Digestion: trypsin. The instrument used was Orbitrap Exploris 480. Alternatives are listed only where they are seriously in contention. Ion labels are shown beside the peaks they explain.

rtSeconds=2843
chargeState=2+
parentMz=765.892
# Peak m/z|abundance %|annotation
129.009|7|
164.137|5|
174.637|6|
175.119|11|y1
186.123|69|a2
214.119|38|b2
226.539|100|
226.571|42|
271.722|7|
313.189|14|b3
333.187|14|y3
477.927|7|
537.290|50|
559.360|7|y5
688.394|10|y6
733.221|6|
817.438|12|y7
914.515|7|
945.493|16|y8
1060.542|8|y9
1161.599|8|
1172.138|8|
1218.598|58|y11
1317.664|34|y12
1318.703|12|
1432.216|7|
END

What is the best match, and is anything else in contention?
NVVGTDQEELIGTR (prob. 0.99)

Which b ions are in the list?
b2 and b3.

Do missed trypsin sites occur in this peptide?
Zero.

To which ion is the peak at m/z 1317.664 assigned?
mz=1317.664; ion=y12; description=the last 12 residues (VGTDQEELIGTR), charge 1+

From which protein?
non-specific serine/threonine protein kinase (FOMPIDRAFT_1046722, S8EK84, Fomitopsis schrenkii), residues 535 to 548.